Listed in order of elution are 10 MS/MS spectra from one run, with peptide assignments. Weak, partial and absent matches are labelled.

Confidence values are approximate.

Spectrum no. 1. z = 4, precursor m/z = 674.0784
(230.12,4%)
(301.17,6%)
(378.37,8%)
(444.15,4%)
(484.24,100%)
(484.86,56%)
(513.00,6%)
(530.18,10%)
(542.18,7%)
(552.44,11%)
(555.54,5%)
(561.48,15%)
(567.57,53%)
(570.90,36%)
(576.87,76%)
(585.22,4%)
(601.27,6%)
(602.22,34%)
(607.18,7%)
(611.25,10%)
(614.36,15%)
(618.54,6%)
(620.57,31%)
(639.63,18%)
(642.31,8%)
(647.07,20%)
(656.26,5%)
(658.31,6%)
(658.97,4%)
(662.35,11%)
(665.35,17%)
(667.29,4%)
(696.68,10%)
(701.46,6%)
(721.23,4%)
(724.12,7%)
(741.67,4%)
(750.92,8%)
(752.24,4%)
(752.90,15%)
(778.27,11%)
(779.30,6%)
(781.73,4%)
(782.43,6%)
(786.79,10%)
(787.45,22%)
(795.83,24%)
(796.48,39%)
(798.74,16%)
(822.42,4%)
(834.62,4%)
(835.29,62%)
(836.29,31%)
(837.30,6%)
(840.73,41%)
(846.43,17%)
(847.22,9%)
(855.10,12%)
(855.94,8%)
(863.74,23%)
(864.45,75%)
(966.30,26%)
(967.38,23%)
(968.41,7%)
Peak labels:
b5 2+ 484.24
b15 3+ 576.87
y8 835.29
b23 3+ 840.73
b16 3+ 620.57
y8 isotope 836.29
y9 966.30
b14 2+ 795.83
y19 2+ 863.74
b10 2+ or y21 3+ 647.07
b17 3+ 639.63
b7 2+ 561.48
b13 2+ 752.90
y10 2+ or b7-H2O 2+ 552.44
y7 778.27
y17 2+ or b14-H2O 2+ 786.79
b19 3+ 696.68
b20 3+ 750.92
b3 2+ 378.37
b12 2+ 724.12
y5 607.18
y7 isotope 779.30
b9 2+ 618.54
b6 2+ 513.00
y14 2+ 701.46
b1 301.17
y4 444.15
y6 721.23
Candidate: (tmt)-APK(tmt)PDGPGGGPGGSHMGGNYGDD(-h2o)R, 0.45; alternatively (tmt)-APK(tmt)PDGPGGGPGGSHMGGNYGD(-h2o)DR, 0.45; alternatively anything else, 0.10
The fragments leave the site open.
Protein: RNA-binding protein FUS (FUS, P35637)
Organism: Homo sapiens

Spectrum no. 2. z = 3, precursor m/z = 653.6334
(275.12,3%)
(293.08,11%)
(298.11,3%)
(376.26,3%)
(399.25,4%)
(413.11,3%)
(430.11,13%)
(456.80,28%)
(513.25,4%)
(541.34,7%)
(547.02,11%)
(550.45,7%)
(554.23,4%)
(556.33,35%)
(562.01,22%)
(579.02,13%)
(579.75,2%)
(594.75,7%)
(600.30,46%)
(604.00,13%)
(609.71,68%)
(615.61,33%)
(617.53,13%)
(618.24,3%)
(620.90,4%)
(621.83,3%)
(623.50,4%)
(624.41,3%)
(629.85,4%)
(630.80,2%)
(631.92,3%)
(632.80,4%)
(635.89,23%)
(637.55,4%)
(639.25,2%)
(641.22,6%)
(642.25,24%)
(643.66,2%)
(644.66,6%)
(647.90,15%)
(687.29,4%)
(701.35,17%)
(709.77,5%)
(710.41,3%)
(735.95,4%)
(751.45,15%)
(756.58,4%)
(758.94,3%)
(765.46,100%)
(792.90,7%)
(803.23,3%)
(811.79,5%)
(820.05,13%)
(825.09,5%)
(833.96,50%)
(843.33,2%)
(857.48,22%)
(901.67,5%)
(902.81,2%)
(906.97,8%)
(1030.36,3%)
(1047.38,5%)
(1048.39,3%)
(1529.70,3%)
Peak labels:
b11 2+ 765.46
b13 3+ 609.71
b12 2+ 833.96
b12 3+ 556.33
b6 2+ 456.80
b9 2+ 635.89
b10 2+ 701.35
precursor-H2O 3+ 647.90
b13-H2O 3+ or b13-NH3 3+ 604.00
b8 2+ 579.02
y3 430.11
y2 293.08
y8 1047.38
b7 2+ 513.25
b3-NH3 554.23
b5 2+ 399.25
y3-NH3 413.11
b11 1529.70
y8-NH3 1030.36
y6 803.23
y2-H2O 275.12
y8 isotope 1048.39
Candidate: (tmt)-NARPEDLMNMQHC(cam)N, 0.99
Mass error: +1.2 ppm
Matched intensity: 55%
Protein: N-alpha-acetyltransferase 10 (NAA10, P41227)
Organism: Homo sapiens

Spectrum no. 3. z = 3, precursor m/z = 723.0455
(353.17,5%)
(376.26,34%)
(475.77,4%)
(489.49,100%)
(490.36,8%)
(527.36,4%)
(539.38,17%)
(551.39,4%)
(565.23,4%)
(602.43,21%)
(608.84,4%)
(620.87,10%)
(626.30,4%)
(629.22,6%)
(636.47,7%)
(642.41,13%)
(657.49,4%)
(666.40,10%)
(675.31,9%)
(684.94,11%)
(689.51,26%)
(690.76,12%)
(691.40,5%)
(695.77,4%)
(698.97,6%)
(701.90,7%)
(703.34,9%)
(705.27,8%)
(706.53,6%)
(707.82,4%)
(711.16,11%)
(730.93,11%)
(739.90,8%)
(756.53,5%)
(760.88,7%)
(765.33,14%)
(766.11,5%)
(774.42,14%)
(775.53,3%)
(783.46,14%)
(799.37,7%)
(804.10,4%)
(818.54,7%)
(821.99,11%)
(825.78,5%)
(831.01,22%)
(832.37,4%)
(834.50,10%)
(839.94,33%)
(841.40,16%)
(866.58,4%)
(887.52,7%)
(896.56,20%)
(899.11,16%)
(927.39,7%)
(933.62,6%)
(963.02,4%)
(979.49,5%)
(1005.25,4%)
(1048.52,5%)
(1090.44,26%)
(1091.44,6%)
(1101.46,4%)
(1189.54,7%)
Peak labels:
y2 489.49
y1 376.26
b12 2+ 839.94
y4 689.51
b12-H2O 2+ 831.01
y3 602.43
b13 2+ 896.56
y11 2+ 899.11
b11 2+ 783.46
b11-H2O 2+ 774.42
y12 3+ 642.41
b10-H2O 2+ 730.93
b9-H2O 2+ 666.40
y10 2+ 834.50
y8 2+ 703.34
b9 2+ 675.31
y2 isotope 490.36
b10 2+ 739.90
y9 2+ 760.88
y5 818.54
y6 933.62
b5-H2O 629.22
b3-H2O 353.17
y7 1048.52
y12 2+ 963.02
Candidate: ELQEM(ox)DK(tmt)DDESLIK(tmt), 0.99
Mass error: +0.7 ppm
Matched intensity: 60%
Protein: Rho GDP-dissociation inhibitor 2 (ARHGDIB, P52566)
Organism: Homo sapiens

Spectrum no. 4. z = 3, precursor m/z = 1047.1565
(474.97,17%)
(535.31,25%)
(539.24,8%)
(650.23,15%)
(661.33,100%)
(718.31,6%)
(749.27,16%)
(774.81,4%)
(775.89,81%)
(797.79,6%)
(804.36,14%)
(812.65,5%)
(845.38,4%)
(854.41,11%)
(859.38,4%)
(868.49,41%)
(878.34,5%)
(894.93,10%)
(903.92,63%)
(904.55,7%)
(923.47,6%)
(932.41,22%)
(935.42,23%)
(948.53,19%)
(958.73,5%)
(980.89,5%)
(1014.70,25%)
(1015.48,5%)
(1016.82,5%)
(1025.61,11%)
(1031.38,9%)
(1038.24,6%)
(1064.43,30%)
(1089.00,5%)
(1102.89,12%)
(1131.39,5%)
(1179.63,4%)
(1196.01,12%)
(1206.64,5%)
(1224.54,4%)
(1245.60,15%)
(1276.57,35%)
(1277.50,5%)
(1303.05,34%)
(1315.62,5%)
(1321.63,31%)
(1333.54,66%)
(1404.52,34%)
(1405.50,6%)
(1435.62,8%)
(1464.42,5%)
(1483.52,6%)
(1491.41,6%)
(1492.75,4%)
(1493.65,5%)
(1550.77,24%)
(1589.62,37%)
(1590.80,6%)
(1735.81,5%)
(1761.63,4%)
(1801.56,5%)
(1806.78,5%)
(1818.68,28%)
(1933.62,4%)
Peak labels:
b7 2+ 661.33
b10 2+ 775.89
y12 1333.54
b13 2+ 903.92
b12 2+ 868.49
y15 1589.62
y11 1276.57
b21 2+ 1303.05
y13 1404.52
b7 1321.63
y9 1064.43
y18 1818.68
y4 535.31
b10 1550.77
y8 935.42
b14 2+ 932.41
b4 948.53
b4 2+ 474.97
y6 749.27
y5 650.23
b20 2+ 1245.60
b11 2+ 804.36
b17 2+ 1102.89
b19 2+ 1196.01
b13-H2O 2+ 894.93
b9 1435.62
b5 2+ 539.24
b9 2+ 718.31
b14-H2O 2+ 923.47
y13 isotope 1405.50
b6 1206.64
y7 878.34
b15 2+ 980.89
b12 1735.81
b18 2+ 1131.39
b13 1806.78
y11 isotope 1277.50
b12-H2O 2+ 859.38
y17 1761.63
y19 1933.62
Candidate: (tmt)-K(tmt)FVDEEDGGDGQAGPDEGEVDSC(cam)LR, 0.99
Mass error: +0.7 ppm
Matched intensity: 85%
Protein: Actin-related protein 2/3 complex subunit 5 (ARPC5, O15511)
Organism: Homo sapiens

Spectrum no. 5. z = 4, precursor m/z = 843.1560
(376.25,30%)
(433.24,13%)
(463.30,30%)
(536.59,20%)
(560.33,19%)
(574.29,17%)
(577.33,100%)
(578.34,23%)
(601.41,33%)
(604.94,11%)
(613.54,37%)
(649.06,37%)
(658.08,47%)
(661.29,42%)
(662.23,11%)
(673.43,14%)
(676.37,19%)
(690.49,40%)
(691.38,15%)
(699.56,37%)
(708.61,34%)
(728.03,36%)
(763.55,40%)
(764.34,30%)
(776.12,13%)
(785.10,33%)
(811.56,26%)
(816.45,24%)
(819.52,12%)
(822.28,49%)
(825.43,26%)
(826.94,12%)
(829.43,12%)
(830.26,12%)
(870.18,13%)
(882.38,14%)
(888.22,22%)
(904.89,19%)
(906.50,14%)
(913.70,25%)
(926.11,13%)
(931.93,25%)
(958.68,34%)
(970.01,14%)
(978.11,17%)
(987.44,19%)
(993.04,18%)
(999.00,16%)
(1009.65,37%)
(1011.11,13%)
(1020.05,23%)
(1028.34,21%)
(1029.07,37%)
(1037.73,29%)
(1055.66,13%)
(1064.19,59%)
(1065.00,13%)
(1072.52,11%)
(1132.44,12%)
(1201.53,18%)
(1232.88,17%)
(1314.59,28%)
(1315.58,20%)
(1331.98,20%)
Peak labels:
y3 577.33
b19-H2O 2+ 1064.19
b5 661.29
y4 690.49
y10 2+ 649.06
y9 2+ 613.54
y11 2+ 699.56
y12 2+ 728.03
b16 2+ 958.68
y13 2+ 785.10
y1 376.25
y2 463.30
b18 2+ 1037.73
b11 1314.59
y15 2+ 913.70
y3 isotope 578.34
y17 2+ or b18-H2O 2+ 1028.34
b11 isotope 1315.58
b17 2+ 987.44
y3-NH3 560.33
b10 1201.53
b22 2+ 1232.88
y16 2+ or b17-H2O 2+ 978.11
b4 574.29
y4 isotope 691.38
y6 906.50
y4-NH3 673.43
y5 819.52
b7 829.43
b5 isotope 662.23
b9 1072.52
Candidate: (tmt)-GESASPANEEITEEQNGTAN(deam)GFSEINSK(tmt), 0.50; alternatively (tmt)-GESASPANEEITEEQN(deam)GTANGFSEINSK(tmt), 0.40
The fragments leave the site open.
Protein: Polycomb protein SUZ12 (SUZ12, Q15022)
Organism: Homo sapiens

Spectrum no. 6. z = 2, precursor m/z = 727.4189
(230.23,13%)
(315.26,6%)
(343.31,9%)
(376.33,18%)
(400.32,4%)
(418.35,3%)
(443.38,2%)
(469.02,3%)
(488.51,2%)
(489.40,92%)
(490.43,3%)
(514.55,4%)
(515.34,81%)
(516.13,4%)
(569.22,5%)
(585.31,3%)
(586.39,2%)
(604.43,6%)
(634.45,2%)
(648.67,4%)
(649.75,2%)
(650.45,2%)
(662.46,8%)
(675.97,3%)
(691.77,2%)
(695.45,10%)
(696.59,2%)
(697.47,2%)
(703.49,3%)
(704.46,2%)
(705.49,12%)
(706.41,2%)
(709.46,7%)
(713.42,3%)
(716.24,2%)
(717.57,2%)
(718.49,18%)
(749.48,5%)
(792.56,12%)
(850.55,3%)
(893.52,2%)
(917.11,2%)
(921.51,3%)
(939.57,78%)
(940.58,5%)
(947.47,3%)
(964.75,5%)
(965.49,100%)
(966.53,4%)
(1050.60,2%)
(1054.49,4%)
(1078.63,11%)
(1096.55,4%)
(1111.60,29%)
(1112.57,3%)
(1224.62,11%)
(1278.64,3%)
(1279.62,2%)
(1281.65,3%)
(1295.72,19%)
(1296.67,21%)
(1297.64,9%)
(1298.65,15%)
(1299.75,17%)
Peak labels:
b7 965.49
y2 489.40
b3 515.34
y6 939.57
y8 1111.60
y1 376.33
precursor-H2O 2+ 718.49
y4 705.49
y5 792.56
b8 1078.63
b1 343.31
b4 662.46
y3 604.43
a1 315.26
y6 isotope 940.58
b5 749.48
b2 400.32
b7 isotope 966.53
b6 850.55
y6-H2O 921.51
b7-H2O 947.47
y2 isotope 490.43
y8 isotope 1112.57
y4 isotope 706.41
a4 634.45
a8 1050.60
Candidate: (tmt)-IGN(deam)FSTDIK(tmt), 0.99
Mass error: +0.2 ppm
Matched intensity: 72%
Protein: Plastin-2 (LCP1, P13796)
Organism: Homo sapiens

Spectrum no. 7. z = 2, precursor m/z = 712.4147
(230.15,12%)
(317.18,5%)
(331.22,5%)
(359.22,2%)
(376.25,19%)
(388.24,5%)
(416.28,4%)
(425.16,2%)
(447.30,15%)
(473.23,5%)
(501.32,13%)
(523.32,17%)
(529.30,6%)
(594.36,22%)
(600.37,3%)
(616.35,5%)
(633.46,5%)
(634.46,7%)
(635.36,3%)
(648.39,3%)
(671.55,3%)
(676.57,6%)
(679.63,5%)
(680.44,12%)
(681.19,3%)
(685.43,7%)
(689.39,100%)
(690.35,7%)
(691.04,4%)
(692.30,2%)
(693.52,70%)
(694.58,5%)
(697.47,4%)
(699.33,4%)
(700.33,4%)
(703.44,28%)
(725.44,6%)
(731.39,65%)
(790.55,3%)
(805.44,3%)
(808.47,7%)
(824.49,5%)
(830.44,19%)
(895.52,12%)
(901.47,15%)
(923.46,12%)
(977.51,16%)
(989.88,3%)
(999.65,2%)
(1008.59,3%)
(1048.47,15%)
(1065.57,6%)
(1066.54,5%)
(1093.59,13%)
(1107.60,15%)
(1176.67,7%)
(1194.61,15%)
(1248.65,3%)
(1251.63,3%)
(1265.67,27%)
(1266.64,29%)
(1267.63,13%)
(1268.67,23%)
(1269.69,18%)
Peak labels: -
Candidate: unassigned

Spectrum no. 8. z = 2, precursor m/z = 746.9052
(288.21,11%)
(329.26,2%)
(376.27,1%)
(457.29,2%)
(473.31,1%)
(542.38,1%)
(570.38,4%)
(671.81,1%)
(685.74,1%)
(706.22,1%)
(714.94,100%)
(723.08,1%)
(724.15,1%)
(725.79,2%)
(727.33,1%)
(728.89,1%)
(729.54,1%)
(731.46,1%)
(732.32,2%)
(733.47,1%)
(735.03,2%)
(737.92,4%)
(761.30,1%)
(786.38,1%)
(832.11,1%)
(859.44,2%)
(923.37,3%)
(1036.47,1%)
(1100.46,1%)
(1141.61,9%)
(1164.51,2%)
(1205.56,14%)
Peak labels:
b8 1205.56
y2 288.21
b3 570.38
precursor-H2O 2+ 737.92
y7 923.37
b2 457.29
Candidate: (tmt)-VQLPFM(ox)EDLR, 0.65; alternatively anything else, 0.35

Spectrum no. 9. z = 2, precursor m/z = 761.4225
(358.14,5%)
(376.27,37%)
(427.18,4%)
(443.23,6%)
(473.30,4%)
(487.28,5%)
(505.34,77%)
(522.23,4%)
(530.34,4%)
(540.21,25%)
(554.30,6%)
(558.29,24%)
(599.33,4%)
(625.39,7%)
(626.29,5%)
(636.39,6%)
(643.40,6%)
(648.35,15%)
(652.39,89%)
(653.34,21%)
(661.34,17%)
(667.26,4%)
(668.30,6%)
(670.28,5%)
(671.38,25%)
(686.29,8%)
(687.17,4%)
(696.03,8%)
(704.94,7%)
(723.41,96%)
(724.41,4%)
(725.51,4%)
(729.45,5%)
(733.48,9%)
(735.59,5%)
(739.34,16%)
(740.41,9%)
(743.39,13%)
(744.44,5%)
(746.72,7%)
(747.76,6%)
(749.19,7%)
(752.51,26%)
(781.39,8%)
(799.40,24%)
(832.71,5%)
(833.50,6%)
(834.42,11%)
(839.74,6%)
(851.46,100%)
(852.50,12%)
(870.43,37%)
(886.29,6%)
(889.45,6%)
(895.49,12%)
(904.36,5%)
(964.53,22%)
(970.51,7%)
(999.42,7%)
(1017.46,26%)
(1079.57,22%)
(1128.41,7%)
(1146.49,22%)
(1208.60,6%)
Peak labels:
y5 851.46
y4 723.41
y3 652.39
y2 505.34
b8 870.43
y1 376.27
b9 1017.46
precursor-H2O 2+ 752.51
b5-H2O 540.21
b6 671.38
b5 558.29
b7 799.40
b10 1146.49
y6 964.53
y7 1079.57
y9 2+ 661.34
y5 isotope 852.50
y5-NH3 834.42
b7-H2O 781.39
b9-H2O 999.42
y10 2+ 704.94
y5-H2O 833.50
y8 1208.60
b4 443.23
y2-H2O 487.28
y4 isotope 724.41
Candidate: ISLEDIQAFEK(tmt), 0.99
Mass error: +1.0 ppm
Matched intensity: 74%
Protein: DnaJ homolog subfamily C member 9 (DNAJC9, Q8WXX5)
Organism: Homo sapiens

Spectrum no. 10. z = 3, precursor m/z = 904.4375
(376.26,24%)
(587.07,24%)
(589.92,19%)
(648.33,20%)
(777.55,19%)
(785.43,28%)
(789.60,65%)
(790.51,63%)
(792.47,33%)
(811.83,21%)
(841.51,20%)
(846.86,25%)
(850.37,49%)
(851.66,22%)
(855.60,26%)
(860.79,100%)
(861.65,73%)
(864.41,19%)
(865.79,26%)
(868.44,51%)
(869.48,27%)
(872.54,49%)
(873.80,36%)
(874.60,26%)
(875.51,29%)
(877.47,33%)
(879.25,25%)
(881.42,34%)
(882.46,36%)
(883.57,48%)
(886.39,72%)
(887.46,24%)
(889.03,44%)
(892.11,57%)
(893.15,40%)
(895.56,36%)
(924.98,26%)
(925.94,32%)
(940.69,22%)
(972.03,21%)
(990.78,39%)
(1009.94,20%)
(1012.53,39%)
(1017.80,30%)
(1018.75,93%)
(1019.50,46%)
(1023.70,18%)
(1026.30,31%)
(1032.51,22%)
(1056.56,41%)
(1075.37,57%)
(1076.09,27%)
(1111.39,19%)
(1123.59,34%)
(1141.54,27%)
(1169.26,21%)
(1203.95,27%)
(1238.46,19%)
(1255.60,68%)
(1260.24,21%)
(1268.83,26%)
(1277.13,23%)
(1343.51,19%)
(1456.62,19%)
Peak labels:
y10 1255.60
b13 2+ 850.37
y8 1012.53
b5 792.47
b7 1026.30
y17 2+ 1017.80
y6 785.43
y9 or y19 2+ 1141.54
b6 879.25
b16 2+ 1032.51
b20-H2O 2+ 1260.24
b18 2+ 1169.26
b13-H2O 2+ 841.51
y5 648.33
b10 1343.51
b11 1456.62
b16-H2O 2+ 1023.70
Candidate: (tmt)-LSSC(cam)DSFTS(fo)TINELNHC(cam)LSLR, 0.45; alternatively (tmt)-LSSC(cam)DSFT(fo)STINELNHC(cam)LSLR, 0.20; alternatively (tmt)-LSSC(cam)DSFTST(fo)INELNHC(cam)LSLR, 0.20; alternatively anything else, 0.15
The fragments leave the site open.
Protein: Bifunctional glutamate/proline--tRNA ligase (EPRS1, P07814)
Organism: Homo sapiens

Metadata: The sample derives from Homo sapiens. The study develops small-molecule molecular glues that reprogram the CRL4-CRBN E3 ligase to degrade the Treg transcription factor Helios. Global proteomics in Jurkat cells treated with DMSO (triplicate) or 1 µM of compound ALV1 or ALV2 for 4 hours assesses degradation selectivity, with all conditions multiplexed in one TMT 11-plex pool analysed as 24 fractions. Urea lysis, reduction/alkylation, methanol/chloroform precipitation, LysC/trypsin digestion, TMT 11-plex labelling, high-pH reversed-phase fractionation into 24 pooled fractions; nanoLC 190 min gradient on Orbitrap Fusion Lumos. Enzymatic digestion was performed using trypsin. Spectra were acquired by CID fragmentation; the instrument was Orbitrap Fusion Lumos. Fragments were measured at unit resolution, so match them within 0.5 m/z.